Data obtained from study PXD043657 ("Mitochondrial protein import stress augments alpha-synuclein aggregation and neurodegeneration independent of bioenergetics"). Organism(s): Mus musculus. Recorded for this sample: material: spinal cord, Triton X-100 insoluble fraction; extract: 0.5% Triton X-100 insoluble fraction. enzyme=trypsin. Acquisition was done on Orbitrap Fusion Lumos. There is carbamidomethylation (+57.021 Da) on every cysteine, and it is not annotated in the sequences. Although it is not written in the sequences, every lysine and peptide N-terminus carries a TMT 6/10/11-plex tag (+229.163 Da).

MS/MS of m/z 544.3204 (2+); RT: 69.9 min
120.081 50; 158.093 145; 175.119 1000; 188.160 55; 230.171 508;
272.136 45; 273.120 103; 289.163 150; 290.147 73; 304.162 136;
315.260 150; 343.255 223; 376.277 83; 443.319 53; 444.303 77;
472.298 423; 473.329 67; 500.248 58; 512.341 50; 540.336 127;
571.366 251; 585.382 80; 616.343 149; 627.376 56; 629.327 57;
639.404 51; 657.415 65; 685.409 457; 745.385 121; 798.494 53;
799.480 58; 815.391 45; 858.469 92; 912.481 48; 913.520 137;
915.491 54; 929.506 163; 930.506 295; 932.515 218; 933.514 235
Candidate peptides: {"LEVNIDR": "firm"}
Modified residues: only the fixed ones | Intensity explained: 64% | Cleavages seen: 6 of 6 | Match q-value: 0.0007 | Protein: Guanine nucleotide-binding protein G(I)/G(S)/G(O) subunit gamma-8 (Gng8, P63078) | Taxon: Mus musculus
Peak labels: 158.093 (y1-NH3); 175.119 (y1); 230.171 (cleaved tag); 272.136 (y2-H2O); 273.120 (y2-NH3); 290.147 (y2); 315.260 (a1); 343.255 (b1); 444.303 (a2); 472.298 (b2); 500.248 (y4-NH3); 571.366 (b3); 616.343 (y5); 657.415 (a4); 685.409 (b4); 745.385 (y6); 798.494 (b5); 913.520 (b6)